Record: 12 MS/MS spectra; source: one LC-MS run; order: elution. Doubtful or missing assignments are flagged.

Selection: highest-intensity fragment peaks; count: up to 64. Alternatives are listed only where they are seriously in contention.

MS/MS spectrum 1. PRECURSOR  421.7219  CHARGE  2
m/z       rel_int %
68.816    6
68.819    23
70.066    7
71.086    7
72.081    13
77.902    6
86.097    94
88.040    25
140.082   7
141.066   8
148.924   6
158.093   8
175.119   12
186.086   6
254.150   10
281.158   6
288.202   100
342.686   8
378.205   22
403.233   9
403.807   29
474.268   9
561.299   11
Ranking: no reliable match

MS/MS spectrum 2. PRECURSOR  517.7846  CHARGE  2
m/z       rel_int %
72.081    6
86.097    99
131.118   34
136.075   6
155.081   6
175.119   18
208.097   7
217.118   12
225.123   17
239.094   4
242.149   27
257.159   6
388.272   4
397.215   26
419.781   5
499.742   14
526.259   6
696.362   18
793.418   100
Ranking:
1) LQPGLSTYR: 85%
Interpreted peaks:
mz,ion
175.119,y1
526.259,y4
696.362,y6
793.418,y7
397.215,y7^2+
242.149,b2
225.123,b2-NH3
155.081,int PG
86.097,imm(L/I)
136.075,imm(Y)

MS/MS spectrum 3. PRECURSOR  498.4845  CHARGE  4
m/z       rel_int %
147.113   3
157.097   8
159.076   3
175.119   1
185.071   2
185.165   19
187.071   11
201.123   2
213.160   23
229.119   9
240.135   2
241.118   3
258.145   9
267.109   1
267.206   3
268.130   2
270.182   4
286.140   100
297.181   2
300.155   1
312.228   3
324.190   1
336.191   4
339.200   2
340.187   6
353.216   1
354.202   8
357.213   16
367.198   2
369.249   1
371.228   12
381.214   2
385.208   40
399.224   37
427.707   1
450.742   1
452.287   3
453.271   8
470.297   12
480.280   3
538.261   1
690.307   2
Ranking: unknown

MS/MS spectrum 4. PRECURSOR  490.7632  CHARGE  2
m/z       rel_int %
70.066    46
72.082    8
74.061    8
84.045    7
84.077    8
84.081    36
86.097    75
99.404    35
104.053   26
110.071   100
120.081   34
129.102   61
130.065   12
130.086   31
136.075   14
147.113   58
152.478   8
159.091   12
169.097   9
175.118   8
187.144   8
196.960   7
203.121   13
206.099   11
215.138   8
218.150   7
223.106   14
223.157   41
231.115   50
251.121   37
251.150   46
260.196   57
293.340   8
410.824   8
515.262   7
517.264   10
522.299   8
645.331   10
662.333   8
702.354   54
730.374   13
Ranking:
1) HLYTFTAK: 80%
Interpreted peaks:
mz,ion
147.113,y1
218.150,y2
730.374,y6
251.150,b2
515.262,b4
662.333,b5
129.102,y1-H2O
130.086,y1-NH3
223.157,a2
74.061,imm(T)
84.081,imm(K-NH3)
86.097,imm(L/I)
110.071,imm(H)
120.081,imm(F)
136.075,imm(Y)

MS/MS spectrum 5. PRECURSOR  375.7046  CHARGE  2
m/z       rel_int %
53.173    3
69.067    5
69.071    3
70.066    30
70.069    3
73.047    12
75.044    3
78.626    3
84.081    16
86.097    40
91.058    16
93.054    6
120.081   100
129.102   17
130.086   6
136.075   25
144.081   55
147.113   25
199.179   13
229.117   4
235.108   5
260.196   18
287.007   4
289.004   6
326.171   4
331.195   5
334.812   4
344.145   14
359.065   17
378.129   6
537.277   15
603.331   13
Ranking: unassigned

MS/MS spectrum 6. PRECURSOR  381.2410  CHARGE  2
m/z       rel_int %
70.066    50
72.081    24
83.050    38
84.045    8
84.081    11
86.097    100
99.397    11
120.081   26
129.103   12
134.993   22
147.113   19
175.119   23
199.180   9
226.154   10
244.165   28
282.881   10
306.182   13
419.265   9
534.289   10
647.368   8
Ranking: no peptide assigned

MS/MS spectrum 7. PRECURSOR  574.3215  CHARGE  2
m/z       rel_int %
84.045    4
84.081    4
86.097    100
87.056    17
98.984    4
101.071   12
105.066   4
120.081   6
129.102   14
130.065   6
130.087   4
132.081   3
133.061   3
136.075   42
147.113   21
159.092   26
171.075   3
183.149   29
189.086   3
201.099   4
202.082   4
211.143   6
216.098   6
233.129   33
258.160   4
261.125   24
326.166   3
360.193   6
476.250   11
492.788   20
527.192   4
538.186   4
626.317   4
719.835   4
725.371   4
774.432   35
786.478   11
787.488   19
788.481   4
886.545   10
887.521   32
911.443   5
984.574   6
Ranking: none found

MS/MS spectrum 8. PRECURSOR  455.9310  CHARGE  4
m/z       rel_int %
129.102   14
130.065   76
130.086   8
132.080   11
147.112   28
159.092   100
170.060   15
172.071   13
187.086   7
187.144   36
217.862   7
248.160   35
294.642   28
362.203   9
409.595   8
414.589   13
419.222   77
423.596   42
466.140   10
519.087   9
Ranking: not identified

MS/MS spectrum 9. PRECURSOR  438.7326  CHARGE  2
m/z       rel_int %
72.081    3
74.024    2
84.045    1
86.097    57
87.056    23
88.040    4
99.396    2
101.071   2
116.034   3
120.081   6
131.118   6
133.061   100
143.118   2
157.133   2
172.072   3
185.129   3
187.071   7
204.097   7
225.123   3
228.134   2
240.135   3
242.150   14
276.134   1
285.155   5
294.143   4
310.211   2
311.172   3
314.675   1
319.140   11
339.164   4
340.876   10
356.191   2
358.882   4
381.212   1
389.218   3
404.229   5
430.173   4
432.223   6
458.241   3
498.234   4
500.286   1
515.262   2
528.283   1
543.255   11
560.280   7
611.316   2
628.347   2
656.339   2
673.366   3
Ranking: unidentified

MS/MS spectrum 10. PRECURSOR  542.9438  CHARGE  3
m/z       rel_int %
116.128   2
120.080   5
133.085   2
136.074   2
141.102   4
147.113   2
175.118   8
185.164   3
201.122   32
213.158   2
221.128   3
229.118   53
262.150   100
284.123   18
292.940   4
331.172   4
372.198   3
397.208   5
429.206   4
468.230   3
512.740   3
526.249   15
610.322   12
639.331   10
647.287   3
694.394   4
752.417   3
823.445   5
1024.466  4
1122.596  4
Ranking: none found

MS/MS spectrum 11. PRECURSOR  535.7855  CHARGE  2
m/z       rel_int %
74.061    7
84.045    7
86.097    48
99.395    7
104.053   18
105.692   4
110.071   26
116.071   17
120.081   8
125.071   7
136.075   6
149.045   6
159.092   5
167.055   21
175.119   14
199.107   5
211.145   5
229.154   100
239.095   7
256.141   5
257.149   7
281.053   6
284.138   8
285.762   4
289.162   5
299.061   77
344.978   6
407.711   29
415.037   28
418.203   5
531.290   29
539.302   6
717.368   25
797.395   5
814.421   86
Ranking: no peptide assigned

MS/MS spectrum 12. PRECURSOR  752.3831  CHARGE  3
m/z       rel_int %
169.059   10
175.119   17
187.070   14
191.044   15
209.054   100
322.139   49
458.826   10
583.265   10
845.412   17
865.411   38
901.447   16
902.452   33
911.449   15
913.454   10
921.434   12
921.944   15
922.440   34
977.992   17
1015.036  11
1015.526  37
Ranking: unidentified

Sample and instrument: The material is from Xenopus laevis. Proteins trypsin-digested overnight, desalted on ZipTip C18; nanoLC (50 cm PepMap C18, 98 min gradient) on Q Exactive Plus, full scan 70,000 resolution, HCD Top20 data-dependent MS/MS. Protease: trypsin. These spectra were measured on Q Exactive Plus.